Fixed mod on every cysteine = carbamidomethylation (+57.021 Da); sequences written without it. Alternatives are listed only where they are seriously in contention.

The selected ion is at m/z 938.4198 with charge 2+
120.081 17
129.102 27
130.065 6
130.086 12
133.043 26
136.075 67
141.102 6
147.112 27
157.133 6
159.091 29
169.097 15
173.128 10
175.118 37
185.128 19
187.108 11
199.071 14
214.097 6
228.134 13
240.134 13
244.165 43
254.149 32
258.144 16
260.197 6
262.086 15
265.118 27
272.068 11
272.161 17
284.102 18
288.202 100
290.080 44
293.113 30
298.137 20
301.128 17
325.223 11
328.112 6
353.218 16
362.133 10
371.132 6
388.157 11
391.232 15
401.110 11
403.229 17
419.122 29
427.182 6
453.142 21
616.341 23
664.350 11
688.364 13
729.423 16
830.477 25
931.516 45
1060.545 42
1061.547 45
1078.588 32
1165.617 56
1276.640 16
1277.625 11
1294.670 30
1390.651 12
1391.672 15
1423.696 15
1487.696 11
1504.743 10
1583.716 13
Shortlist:
1. YECEESFTTLNVDIR (99%)
Modifications: only the fixed ones
Formula: C80H122N20O30S
Calculated mass: 1874.8356 Da
Error: -5.6 ppm
Cleavages seen: 12 of 14
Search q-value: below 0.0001
Measured neutral mass: 1874.825 Da
Stretches of unproven order: Y1-E2, N11-V12
Identified fragments:
ion	m/z
y1+	175.118
y2+	288.202
y3+	403.229
y5+	616.341
y6+	729.423
y7+	830.477
y8+	931.516
y9+	1078.588
y10+	1165.617
y11+	1294.670
y12+	1423.696
y13+	1583.716
b2+	293.113
b3+	453.142
y9-NH3+	1061.547
y11-H2O+	1276.640
y11-NH3+	1277.625
a2+	265.118
internal LN	228.134
internal EC-CO	262.086
internal EC-H2O	272.068
internal EC	290.080
internal ECE-H2O	401.110
internal ECE	419.122
imm F	120.081
imm C(cam)	133.043
imm Y	136.075

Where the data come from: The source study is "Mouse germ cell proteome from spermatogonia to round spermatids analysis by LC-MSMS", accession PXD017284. Taxonomy: Mus musculus. Experimental condition: material: male germ cells; fraction: fraction 1. The digest was prepared with trypsin. Fragmentation: HCD; instrument: Q Exactive HF.